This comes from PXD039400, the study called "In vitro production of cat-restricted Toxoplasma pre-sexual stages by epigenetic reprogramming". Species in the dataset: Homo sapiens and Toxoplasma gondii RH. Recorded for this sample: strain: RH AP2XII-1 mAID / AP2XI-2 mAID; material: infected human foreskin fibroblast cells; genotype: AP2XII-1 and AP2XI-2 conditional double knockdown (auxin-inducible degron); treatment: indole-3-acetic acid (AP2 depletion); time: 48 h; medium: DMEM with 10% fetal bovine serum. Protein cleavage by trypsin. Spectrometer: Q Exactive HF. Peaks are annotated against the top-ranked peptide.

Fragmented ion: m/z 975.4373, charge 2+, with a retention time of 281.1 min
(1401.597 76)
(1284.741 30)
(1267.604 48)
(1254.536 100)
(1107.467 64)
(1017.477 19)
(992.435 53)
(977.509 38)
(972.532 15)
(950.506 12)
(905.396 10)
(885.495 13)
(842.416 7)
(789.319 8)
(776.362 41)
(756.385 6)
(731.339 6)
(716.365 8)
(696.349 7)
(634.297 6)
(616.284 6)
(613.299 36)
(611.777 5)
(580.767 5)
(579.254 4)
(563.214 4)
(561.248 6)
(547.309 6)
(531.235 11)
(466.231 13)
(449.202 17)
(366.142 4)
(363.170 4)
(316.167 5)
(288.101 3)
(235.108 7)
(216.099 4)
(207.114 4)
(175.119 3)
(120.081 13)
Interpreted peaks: 120.081: immonium F, 207.114: internal SF-CO, 216.099: internal SQ, 235.108: internal SF, 316.167: b3-H2O, 363.170: internal FSQ, 366.142: internal FW(+31.99), 449.202: y3-NH3, 466.231: y3, 613.299: y4, 776.362: y5, 905.396: y6, 992.435: y7, 1107.467: y8, 1254.536: y9, 1401.597: y10
Best match: VSFSQFFDSEYFW(+31.99)TK [85%] / another sequence or form [15%]
Formula: C94H120N18O28
Precursor mass error: +4.2 ppm
Intensity explained: 62%
Cleavages seen: 8 of 14
Organism: Toxoplasma gondii
Observed mass: 1948.860 Da